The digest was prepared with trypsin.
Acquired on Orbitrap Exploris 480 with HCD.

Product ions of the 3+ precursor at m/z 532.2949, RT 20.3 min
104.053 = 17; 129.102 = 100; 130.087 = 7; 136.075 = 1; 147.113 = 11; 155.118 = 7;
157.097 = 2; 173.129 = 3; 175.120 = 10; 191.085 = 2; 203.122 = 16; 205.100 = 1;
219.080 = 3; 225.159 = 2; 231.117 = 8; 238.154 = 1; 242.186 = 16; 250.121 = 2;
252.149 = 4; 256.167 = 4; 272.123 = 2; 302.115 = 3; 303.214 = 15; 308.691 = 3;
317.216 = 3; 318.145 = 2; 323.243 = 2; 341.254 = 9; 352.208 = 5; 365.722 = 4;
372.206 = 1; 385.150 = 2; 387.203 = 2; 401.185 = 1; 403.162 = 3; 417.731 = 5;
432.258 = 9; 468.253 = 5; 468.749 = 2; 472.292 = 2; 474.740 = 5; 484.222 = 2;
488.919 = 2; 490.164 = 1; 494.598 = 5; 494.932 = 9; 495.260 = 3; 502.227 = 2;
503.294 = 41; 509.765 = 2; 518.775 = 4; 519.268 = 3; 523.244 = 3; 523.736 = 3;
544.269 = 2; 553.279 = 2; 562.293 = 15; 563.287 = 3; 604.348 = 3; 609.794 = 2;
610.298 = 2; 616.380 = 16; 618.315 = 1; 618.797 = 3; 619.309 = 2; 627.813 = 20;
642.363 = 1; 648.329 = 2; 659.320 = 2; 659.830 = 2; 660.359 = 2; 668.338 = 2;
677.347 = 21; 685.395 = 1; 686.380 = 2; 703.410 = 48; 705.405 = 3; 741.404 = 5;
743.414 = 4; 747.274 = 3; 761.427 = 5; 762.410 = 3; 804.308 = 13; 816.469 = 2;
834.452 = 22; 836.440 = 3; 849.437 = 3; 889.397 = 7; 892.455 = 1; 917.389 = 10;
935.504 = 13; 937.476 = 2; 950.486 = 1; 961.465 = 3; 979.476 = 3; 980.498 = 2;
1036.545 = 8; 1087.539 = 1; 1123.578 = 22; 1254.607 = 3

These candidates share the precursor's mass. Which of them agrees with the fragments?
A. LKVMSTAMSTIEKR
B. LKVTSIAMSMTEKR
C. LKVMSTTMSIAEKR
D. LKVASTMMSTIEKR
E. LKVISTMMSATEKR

LKVMSTTMSIAEKR, listed as C.

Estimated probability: 0.99
Fragment matches: y1 (175.120), y2 (303.214), y3 (432.258), y4 (503.294), y4^2+ (252.149), y5 (616.380), y5^2+ (308.691), y6 (703.410), y6^2+ (352.208), y7 (834.452), y7^2+ (417.731), y8 (935.504), y8^2+ (468.253), y9 (1036.545), y9^2+ (518.775), y10 (1123.578), y10^2+ (562.293), y11 (1254.607), y11^2+ (627.813), y12^2+ (677.347), y13^2+ (741.404), y13^3+ (494.598), b2 (242.186), b3 (341.254), b4 (472.292), b7 (761.427), b8 (892.455), y6-18 (685.395), y6-17 (686.380), y9-18^2+ (509.765), y12-18^2+ (668.338), b2-17 (225.159), b3-18 (323.243), b6-18 (642.363), b7-18 (743.414), b7-18^2+ (372.206), internal MS-28 (191.085), internal VM-28 (203.122), internal MS (219.080), internal VM (231.117), immonium M (104.053), y13^3+ isotope (494.932)